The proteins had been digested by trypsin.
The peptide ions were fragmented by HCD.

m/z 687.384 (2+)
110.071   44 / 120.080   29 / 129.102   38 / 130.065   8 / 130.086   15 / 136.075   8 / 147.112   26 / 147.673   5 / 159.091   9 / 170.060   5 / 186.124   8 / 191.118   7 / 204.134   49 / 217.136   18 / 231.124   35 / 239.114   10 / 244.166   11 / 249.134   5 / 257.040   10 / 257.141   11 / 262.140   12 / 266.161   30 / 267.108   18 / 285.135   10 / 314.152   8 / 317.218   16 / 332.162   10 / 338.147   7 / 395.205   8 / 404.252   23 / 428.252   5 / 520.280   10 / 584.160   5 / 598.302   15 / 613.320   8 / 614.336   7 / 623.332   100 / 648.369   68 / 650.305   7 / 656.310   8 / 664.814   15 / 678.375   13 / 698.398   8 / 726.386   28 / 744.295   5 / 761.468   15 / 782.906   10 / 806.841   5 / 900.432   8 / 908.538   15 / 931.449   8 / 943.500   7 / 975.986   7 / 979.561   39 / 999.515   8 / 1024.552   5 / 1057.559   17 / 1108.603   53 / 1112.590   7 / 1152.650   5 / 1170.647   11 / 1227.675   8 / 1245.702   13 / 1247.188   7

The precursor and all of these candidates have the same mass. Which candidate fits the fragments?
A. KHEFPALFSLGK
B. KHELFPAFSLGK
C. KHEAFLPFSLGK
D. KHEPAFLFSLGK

C

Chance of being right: 0.99
Peak identities: [(110.07, "immonium H"), (120.08, "immonium F"), (129.10, "y1-H2O"), (130.09, "y1-NH3"), (147.11, "y1"), (186.12, "y2-H2O"), (204.13, "y2"), (239.11, "int HE-CO"), (249.13, "b2-NH3"), (266.16, "b2"), (267.11, "int HE"), (314.15, "int PFS-H2O"), (317.22, "y3"), (332.16, "int PFS"), (338.15, "int HEA"), (395.21, "b3"), (404.25, "y4"), (520.28, "b9-H2O^2+"), (613.32, "b5"), (614.34, "b11^2+"), (623.33, "y11^2+"), (648.37, "y6"), (678.38, "precursor-H2O^2+"), (698.40, "a6"), (726.39, "b6"), (761.47, "y7"), (908.54, "y8"), (979.56, "y9"), (1057.56, "b9"), (1108.60, "y10"), (1170.65, "b10"), (1227.68, "b11")]